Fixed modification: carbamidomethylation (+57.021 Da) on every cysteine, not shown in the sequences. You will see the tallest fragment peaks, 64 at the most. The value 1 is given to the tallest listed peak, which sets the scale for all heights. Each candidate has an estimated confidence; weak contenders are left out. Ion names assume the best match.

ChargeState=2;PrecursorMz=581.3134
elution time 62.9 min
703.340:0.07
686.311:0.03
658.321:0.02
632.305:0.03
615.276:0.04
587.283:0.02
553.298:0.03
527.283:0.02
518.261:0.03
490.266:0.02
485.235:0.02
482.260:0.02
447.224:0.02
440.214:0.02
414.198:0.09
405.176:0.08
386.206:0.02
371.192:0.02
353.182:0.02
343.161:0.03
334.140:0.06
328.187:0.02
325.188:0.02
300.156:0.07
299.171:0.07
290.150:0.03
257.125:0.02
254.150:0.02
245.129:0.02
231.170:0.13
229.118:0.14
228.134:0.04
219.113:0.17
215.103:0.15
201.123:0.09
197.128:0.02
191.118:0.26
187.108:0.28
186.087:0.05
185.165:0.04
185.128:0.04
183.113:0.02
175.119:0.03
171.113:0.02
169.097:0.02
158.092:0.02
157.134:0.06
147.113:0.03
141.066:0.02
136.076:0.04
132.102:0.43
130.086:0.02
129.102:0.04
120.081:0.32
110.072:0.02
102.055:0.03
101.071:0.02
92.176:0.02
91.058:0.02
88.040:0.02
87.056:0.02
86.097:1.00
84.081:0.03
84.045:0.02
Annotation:
  132.102 y1
  231.170 y2
  219.113 b2
  290.150 b3
  405.176 b4
  518.261 b5
  632.305 b6
  703.340 b7
  328.187 y3-H2O
  615.276 b6-NH3
  686.311 b7-NH3
  191.118 a2
  490.266 a5
  157.134 int AI-CO
  158.092 int NA-CO
  185.128 int AI
  186.087 int NA
  187.108 int DV-CO
  201.123 int DL-CO
  215.103 int DV
  228.134 int LN
  229.118 int DL
  299.171 int LNA
  300.156 int ADL
  334.140 int FAD
  343.161 int DLN
  414.198 int ADLN
  447.224 int FADL
  86.097 immonium L/I
  87.056 immonium N
  88.040 immonium D
  120.081 immonium F
Assignment: AFADLNAIDVL
Certainty: 99%
Lower-ranked matches: none in contention
Modifications: none | Molecular formula: C53H84N12O17 | Error: +3.9 ppm | Intensity explained: 84% | Bond coverage: 8 of 10 | Taxon: Aliivibrio salmonicida | Observed mass: 1160.612 Da | Residues the ladder does not order: A1-F2, I8-D9

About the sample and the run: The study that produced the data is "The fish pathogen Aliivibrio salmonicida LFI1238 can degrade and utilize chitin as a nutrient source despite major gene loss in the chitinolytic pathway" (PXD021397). The biological material was derived from Aliivibrio salmonicida LFI1238. Experimental condition: strain: LFI1238; medium: minimal medium with 1% beta-chitin as sole carbon source; time: mid-exponential phase. Digestion enzyme: trypsin. The instrument in this experiment was Q Exactive; ions were fragmented by HCD.